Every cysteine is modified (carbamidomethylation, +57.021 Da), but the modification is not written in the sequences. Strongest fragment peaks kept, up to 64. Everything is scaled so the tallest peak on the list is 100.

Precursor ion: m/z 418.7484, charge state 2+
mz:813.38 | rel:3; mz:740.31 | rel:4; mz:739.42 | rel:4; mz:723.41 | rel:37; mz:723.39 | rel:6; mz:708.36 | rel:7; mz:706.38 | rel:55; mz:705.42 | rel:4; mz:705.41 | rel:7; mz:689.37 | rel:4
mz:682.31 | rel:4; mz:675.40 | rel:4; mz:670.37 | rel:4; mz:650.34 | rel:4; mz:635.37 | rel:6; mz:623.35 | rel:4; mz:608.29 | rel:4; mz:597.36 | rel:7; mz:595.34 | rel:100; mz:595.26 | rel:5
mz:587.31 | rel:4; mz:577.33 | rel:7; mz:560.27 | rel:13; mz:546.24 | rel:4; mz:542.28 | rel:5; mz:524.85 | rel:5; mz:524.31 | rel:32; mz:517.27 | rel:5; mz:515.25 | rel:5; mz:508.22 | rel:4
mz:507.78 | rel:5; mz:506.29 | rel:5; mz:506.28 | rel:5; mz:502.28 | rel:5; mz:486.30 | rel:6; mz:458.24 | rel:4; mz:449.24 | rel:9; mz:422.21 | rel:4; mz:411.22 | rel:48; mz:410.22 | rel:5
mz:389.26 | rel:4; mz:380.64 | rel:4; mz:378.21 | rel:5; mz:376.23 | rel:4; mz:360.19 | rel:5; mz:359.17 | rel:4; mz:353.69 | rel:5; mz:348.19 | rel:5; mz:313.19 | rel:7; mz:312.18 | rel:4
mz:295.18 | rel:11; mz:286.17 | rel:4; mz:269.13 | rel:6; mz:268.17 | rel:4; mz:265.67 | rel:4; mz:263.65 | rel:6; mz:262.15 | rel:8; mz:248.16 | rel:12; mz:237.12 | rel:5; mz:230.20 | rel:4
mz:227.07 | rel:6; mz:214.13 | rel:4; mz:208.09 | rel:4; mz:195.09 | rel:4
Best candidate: LQAIYTK
ID confidence: high, 99%
Other contenders: none
PTMs: none | Chemical formula: C39H65N9O11 | Theoretical neutral mass: 835.4804 Da | Matched intensity: 56% | Bond coverage: 5 of 6 | Organism: Candidatus Lokiarchaeum | Order taken from the database: T6-K7
Matched peaks:
248.16,y2
411.22,y3
524.31,y4
595.34,y5
723.41,y6
313.19,b3
577.33,y5-H2O
706.38,y6-NH3
353.69,y6-NH3^2
295.18,b3-H2O
449.24,AIYT internal

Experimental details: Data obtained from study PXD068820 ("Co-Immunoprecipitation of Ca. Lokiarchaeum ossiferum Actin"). Source organism: Candidatus Lokiarchaeum ossiferum. Sample conditions: material: formaldehyde-crosslinked cell lysate; treatment: anti-Lokiactin antibody pull-down; extract: immunoprecipitation, on-bead digest. The peptides come from proteins digested with trypsin. The instrument used was timsTOF HT.